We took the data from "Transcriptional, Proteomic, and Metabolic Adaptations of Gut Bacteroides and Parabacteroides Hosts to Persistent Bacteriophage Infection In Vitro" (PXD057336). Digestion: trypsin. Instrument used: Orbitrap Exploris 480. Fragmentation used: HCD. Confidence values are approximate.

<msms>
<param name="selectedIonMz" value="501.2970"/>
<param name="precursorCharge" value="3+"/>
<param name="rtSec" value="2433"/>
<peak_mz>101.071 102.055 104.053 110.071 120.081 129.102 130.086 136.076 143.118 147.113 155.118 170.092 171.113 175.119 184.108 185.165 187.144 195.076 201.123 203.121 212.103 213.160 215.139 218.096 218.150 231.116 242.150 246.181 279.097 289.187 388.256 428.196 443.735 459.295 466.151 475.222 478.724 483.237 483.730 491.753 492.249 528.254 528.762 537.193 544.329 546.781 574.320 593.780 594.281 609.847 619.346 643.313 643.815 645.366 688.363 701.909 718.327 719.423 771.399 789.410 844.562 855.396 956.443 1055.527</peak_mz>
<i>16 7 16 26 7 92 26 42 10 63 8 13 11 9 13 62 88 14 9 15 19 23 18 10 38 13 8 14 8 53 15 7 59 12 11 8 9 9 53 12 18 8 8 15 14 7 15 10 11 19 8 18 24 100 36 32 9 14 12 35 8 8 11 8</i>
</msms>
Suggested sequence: VLAMNESGKKVVVK [99%]
PTMs: none; Calculated mass: 1500.8698 Da; Precursor error: -0.4 ppm; Backbone bonds with an ion: 7 of 13; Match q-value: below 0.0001; Neutral mass: 1500.869 Da
Peak identities:
102.055	E immonium
104.053	M immonium
129.102	y1-18
130.086	y1-17
147.113	y1
185.165	a2
213.160	b2
246.181	y2
544.329	y10^2+
609.847	y11^2+
645.366	y12^2+
701.909	y13^2+
844.562	y8